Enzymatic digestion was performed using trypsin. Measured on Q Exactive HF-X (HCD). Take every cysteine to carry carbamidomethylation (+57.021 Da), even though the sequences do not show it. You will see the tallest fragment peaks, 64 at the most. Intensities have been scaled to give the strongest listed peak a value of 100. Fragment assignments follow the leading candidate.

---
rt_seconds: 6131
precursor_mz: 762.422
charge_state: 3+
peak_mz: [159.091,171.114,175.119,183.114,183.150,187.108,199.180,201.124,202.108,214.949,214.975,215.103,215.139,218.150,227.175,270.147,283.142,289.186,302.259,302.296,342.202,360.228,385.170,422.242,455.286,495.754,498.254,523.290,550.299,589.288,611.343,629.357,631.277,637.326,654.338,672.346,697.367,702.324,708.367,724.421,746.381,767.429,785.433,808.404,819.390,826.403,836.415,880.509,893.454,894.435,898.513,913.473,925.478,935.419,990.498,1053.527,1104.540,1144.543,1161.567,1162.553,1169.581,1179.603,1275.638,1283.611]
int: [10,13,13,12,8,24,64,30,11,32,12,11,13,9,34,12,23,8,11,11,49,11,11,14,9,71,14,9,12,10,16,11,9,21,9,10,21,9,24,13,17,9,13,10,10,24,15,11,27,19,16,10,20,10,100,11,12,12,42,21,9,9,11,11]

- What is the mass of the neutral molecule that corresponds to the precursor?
  Evaluating 3 × (m/z − 1.00728) gives 2284.244 Da.

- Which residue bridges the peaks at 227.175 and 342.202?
  The match is asparagine (N) with deamidation: gap 115.027, residue mass 115.027.

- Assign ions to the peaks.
  y10 990.498
y10^2 495.754
a2 199.180
b3 342.202
y12 1161.567
b2 227.175
y2-NH3 201.124
y9 893.454
y7 708.367
int(PGQ) 283.142
y6 637.326
b6-H2O 611.343
b9 898.513
y8 836.415
b7-H2O 724.421
int(GL) 171.114
y12-NH3 1144.543
y11 1104.540
b9-H2O 880.509
b6 629.357
y4 360.228
y8-NH3 819.390
b4 455.286
y5 523.290
y2 218.150
y3 289.186

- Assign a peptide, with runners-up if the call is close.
  IIN[Deamidated]ISSIVGLIGNPGQANYAAAK (0.99)

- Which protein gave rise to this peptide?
  3-oxoacyl-[acyl-carrier-protein] reductase (Esi_0002_0211, D7FQ82), residues 182 to 204.

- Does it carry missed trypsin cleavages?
  None.

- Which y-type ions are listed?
  y2, y3, y4, y5, y6, y7, y8, y9, y10, y11 and y12.